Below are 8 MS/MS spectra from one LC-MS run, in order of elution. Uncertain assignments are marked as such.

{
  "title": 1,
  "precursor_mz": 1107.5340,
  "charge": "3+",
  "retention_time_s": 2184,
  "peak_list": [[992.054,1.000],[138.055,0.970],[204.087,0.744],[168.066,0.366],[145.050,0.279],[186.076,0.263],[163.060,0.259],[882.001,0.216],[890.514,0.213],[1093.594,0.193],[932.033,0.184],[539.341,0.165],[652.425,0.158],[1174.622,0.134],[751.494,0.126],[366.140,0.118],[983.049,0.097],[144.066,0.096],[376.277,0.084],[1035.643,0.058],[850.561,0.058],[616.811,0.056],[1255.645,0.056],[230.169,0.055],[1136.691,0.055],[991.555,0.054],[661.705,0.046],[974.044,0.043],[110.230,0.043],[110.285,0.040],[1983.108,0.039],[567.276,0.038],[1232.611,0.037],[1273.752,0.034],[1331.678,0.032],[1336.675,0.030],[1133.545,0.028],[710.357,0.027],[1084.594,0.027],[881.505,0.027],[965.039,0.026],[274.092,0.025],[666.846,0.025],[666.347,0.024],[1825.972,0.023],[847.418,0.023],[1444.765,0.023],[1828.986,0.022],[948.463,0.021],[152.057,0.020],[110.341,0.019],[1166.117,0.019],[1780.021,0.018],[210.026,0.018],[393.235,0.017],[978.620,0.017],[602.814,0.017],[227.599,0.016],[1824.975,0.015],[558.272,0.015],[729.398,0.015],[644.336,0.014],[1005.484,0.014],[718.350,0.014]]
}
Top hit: (+229.16)-YNHTGQVVIYK(+229.16) plus an N-glycan near 1541 Da; its composition is open
Conf.: 0.90
Peak labels: 138.055 = ox HexNAc fragment, 144.066 = ox HexNAc fragment, 168.066 = ox HexNAc-2H2O, 186.076 = ox HexNAc-H2O, 204.087 = ox HexNAc, 230.169 = cleaved tag, 366.140 = ox HexHexNAc, 376.277 = y1, 393.235 = b1, 539.341 = y2, 644.336 = b3, 652.425 = y3, 661.705 = Y1+++, 729.398 = Y2+++, 751.494 = y4, 850.561 = y5, 890.514 = Y0++, 978.620 = y6, 992.054 = Y1++, 1035.643 = y7, 1093.594 = Y2++, 1136.691 = y8, 1174.622 = Y3++, 1255.645 = Y4++, 1273.752 = y9, 1336.675 = Y5++, 1780.021 = Y0, 1983.108 = Y1

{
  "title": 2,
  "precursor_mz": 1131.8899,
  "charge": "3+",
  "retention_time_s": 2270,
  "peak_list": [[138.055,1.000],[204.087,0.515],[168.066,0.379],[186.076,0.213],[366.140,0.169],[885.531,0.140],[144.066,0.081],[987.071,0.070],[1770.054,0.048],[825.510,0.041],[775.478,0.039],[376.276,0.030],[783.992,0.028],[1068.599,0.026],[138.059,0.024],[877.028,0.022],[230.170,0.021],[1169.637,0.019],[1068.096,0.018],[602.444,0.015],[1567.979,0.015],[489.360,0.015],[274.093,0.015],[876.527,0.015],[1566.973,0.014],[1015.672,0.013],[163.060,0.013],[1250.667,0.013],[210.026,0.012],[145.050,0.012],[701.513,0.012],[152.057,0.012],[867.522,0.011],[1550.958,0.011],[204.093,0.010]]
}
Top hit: (+229.16)-AN(+1825.66)HSGAVVLLK(+229.16) selected as M+1
Conf.: 0.90
Modified residues: a TMT 6/10/11-plex tag on the N-terminus, an N-glycan of composition HexNAc5Hex5 on N2 and a TMT 6/10/11-plex tag on K11; Molecular formula: C135[13C]8H240N22[15N]2O68; Backbone bonds with an ion: 5 of 10; Species: Mus musculus; Order taken from the database: A1-H3, S4-V7
Peak labels: 138.055 = ox HexNAc fragment, 144.066 = ox HexNAc fragment, 168.066 = ox HexNAc-2H2O, 186.076 = ox HexNAc-H2O, 204.087 = ox HexNAc, 230.170 = cleaved tag, 366.140 = ox HexHexNAc, 376.276 = y1, 489.360 = y2, 602.444 = y3, 701.513 = y4, 783.992 = Y0++, 885.531 = Y1++, 987.071 = Y2++, 1015.672 = y8, 1068.096 = Y3++, 1068.599 = Y3++ isotope, 1566.973 = Y0, 1567.979 = Y0 isotope, 1770.054 = Y1

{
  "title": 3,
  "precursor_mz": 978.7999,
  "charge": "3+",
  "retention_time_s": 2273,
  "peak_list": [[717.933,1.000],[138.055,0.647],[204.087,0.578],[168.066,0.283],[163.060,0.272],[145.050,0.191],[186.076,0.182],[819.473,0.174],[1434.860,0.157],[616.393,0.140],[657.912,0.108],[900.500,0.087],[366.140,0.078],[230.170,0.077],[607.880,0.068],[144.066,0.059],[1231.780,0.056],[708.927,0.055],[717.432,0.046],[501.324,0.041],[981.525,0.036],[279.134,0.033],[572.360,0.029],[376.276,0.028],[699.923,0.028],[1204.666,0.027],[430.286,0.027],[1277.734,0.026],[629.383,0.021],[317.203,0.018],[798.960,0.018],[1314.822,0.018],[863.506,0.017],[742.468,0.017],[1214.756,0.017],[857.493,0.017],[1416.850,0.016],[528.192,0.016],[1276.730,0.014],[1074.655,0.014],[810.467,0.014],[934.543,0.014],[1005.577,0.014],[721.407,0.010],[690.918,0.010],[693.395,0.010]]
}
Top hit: (+229.16)-SLAAGLNK(+229.16), glycosylated (about 1703 Da of glycan, composition uncertain)
Conf.: 0.90
Peak labels: 138.055 = ox HexNAc fragment, 144.066 = ox HexNAc fragment, 168.066 = ox HexNAc-2H2O, 186.076 = ox HexNAc-H2O, 204.087 = ox HexNAc, 230.170 = cleaved tag, 317.203 = b1, 366.140 = ox HexHexNAc, 376.276 = y1, 430.286 = b2, 501.324 = b3, 528.192 = ox Hex2HexNAc, 572.360 = b4, 616.393 = Y0++, 629.383 = b5, 717.933 = Y1++, 742.468 = b6, 819.473 = Y2++, 900.500 = Y3++, 981.525 = Y4++, 1231.780 = Y0, 1434.860 = Y1

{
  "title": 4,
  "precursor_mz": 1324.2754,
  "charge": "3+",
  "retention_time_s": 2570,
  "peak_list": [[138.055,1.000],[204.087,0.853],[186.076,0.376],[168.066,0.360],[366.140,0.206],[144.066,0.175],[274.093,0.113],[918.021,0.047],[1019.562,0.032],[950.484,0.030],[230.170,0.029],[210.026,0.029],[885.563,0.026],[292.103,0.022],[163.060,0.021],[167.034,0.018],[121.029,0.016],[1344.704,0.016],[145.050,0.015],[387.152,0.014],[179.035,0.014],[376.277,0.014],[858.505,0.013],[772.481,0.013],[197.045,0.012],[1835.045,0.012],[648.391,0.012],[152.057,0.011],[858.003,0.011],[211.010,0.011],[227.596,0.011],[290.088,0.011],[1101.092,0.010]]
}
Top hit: (+229.16)-LVTQTIPC(+57.02)NK(+229.16) plus an N-glycan near 2337 Da; its composition is open, taking the precursor as the M+2 isotope peak
Conf.: 0.90
Peak labels: 138.055 = ox HexNAc fragment, 144.066 = ox HexNAc fragment, 168.066 = ox HexNAc-2H2O, 186.076 = ox HexNAc-H2O, 204.087 = ox HexNAc, 230.170 = cleaved tag, 366.140 = ox HexHexNAc, 376.277 = y1, 772.481 = b5, 885.563 = b6, 918.021 = Y1++, 1019.562 = Y2++, 1835.045 = Y1

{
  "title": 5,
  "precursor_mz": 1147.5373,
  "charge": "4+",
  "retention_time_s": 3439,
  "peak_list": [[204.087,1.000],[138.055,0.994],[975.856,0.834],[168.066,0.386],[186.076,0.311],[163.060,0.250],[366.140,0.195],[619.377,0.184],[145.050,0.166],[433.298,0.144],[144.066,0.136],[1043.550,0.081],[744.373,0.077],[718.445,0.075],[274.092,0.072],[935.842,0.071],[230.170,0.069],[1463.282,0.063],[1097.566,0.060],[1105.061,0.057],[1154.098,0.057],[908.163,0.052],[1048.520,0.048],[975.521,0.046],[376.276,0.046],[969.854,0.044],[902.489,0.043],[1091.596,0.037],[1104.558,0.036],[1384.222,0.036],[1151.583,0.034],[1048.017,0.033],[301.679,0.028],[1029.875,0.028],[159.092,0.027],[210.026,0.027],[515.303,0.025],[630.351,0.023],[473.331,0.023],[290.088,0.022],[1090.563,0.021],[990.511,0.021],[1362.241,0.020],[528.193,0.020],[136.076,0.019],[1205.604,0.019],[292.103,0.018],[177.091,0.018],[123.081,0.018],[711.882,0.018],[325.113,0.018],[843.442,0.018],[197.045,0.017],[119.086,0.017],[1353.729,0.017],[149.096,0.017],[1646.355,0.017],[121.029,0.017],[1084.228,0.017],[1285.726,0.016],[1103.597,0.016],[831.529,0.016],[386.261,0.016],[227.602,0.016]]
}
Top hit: (+229.16)-GVENDVFIRYPNNGSIVWGK(+229.16) plus an N-glycan near 1865 Da; its composition is open
Conf.: 0.90
Peak labels: 136.076 = imm. Y, 138.055 = ox HexNAc fragment, 144.066 = ox HexNAc fragment, 159.092 = imm. W, 168.066 = ox HexNAc-2H2O, 186.076 = ox HexNAc-H2O, 204.087 = ox HexNAc, 230.170 = cleaved tag, 301.679 = y3-NH3++, 366.140 = ox HexHexNAc, 376.276 = y1, 386.261 = b2, 433.298 = y2, 515.303 = b3, 528.193 = ox Hex2HexNAc, 619.377 = y3, 630.351 = b9++, 711.882 = b10++, 718.445 = y4, 744.373 = b5, 831.529 = y5, 843.442 = b6, 908.163 = Y0+++, 975.856 = Y1+++, 990.511 = b7, 1043.550 = b17-H2O++, 1097.566 = Y3+++, 1103.597 = b8, 1151.583 = Y4+++, 1205.604 = Y5+++, 1463.282 = Y1++

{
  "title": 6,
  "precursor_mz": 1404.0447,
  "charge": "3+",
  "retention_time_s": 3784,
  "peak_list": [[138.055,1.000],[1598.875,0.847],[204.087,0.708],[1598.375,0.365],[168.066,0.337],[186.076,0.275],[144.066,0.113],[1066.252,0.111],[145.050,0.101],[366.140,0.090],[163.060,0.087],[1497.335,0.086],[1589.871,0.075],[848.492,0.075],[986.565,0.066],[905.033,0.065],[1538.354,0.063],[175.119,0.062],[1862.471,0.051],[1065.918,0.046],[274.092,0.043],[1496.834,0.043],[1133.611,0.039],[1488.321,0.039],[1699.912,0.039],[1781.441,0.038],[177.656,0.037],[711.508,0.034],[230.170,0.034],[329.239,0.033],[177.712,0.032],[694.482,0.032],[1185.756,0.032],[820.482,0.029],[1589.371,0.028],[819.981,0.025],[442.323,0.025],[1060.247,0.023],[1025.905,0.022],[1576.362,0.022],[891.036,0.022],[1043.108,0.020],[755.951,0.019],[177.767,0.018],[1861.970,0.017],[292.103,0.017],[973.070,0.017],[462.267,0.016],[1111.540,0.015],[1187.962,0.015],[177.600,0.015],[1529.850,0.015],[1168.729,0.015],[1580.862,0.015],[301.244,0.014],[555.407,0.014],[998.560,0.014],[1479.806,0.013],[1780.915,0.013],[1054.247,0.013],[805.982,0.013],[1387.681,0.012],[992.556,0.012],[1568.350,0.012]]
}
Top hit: (+229.16)-VILRPYLTPNNQGLYIFQGNSTVR, glycosylated (about 1216 Da of glycan, composition uncertain), taking the precursor as the M+1 isotope peak
Conf.: 0.90
Peak labels: 138.055 = ox HexNAc fragment, 144.066 = ox HexNAc fragment, 168.066 = ox HexNAc-2H2O, 175.119 = y1, 186.076 = ox HexNAc-H2O, 204.087 = ox HexNAc, 230.170 = cleaved tag, 301.244 = a1, 329.239 = b1, 366.140 = ox HexHexNAc, 442.323 = b2, 462.267 = y4, 555.407 = b3, 694.482 = b4-NH3, 711.508 = b4, 755.951 = b11++, 819.981 = b12++, 820.482 = b12++ isotope, 848.492 = b13++, 905.033 = b14++, 986.565 = b15++, 1043.108 = b16++, 1065.918 = Y1+++, 1066.252 = Y1+++ isotope, 1133.611 = Y2+++, 1168.729 = b8-NH3, 1185.756 = b8, 1496.834 = Y0++, 1497.335 = Y0++ isotope, 1598.375 = Y1++, 1598.875 = Y1++ isotope, 1699.912 = Y2++, 1861.970 = Y4++, 1862.471 = Y4++ isotope

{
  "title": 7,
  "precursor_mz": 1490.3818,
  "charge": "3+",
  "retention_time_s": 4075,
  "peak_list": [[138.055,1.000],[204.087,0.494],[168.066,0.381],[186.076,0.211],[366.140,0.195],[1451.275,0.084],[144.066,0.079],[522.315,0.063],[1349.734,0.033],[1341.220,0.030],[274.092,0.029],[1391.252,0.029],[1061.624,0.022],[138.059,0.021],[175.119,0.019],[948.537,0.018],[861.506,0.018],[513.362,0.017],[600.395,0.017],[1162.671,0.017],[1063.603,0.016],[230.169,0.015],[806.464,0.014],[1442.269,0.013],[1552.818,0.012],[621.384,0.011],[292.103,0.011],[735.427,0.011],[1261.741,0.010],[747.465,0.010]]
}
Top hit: (+229.16)-LGLSFNSITVMENGSLANVPHLR, glycosylated (about 1769 Da of glycan, composition uncertain), taking the precursor as the M+2 isotope peak
Conf.: 0.90
Peak labels: 138.055 = ox HexNAc fragment, 144.066 = ox HexNAc fragment, 168.066 = ox HexNAc-2H2O, 175.119 = y1, 186.076 = ox HexNAc-H2O, 204.087 = ox HexNAc, 230.169 = cleaved tag, 366.140 = ox HexHexNAc, 513.362 = b3, 522.315 = y4, 600.395 = b4, 621.384 = y5, 735.427 = y6, 747.465 = b5, 806.464 = y7, 861.506 = b6, 948.537 = b7, 1061.624 = b8, 1063.603 = y10, 1162.671 = b9, 1261.741 = b10, 1349.734 = Y0++, 1451.275 = Y1++, 1552.818 = Y2++

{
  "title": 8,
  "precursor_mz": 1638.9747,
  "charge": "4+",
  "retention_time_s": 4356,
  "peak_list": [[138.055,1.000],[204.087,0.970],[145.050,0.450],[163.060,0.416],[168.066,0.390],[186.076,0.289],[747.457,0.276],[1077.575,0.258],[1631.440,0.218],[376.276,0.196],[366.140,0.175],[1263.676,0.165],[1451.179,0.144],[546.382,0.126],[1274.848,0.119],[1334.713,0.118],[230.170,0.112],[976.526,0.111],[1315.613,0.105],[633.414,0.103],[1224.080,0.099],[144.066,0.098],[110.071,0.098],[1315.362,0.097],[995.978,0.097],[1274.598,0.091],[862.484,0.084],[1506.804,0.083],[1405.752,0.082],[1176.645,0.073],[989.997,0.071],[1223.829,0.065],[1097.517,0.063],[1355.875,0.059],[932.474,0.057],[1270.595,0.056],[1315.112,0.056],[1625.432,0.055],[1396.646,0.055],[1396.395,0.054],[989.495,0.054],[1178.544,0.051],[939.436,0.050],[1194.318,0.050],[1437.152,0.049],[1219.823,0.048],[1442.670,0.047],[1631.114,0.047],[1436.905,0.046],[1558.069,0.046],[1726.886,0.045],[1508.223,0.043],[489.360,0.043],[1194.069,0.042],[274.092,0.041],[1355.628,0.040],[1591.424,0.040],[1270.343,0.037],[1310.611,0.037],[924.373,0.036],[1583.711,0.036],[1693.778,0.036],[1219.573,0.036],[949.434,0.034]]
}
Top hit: no reliable match

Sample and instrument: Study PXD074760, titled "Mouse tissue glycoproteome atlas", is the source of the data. Sample origin: Mus musculus. RIPA lysis, acetone precipitation, reduction/alkylation, trypsin digestion, TMT11plex labelling per tissue (5 male, 5 female, pooled reference), ZIC-HILIC glycopeptide enrichment; nanoLC on Aurora column, Orbitrap Exploris 240, positive DDA, stepped HCD for glycopeptides. The digestion used trypsin. Instrument: Orbitrap Exploris 240 (fragmentation by HCD).